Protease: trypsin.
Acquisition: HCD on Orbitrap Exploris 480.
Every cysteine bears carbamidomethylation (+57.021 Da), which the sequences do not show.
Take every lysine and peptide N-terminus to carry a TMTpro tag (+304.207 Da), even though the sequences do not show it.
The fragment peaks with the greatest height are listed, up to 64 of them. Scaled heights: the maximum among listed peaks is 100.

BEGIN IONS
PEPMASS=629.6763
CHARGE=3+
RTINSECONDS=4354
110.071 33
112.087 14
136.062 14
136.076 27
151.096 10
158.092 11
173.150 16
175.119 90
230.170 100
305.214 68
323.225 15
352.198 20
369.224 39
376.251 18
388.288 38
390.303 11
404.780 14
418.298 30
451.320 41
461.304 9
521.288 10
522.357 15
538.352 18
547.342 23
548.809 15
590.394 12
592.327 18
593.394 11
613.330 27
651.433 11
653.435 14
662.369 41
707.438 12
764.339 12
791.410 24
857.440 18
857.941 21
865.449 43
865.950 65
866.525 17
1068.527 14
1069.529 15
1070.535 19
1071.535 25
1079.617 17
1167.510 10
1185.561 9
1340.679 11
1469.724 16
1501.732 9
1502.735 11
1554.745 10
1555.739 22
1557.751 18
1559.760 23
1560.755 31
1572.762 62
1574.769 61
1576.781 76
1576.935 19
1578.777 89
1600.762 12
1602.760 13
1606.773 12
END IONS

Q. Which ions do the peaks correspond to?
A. 112.087 -> imm(R-NH3), 158.092 -> y_1-NH3, 175.119 -> y_1, 305.214 -> intact tag, 390.303 -> a_1, 418.298 -> b_1, 547.342 -> b_2, 548.809 -> y_6(2+), 590.394 -> y_2-NH3, 613.330 -> y_7(2+), 662.369 -> b_3, 791.410 -> b_4, 1167.510 -> b_7, 1340.679 -> y_8, 1469.724 -> y_9

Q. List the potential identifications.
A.
#1 LEDECSELKR | 0.99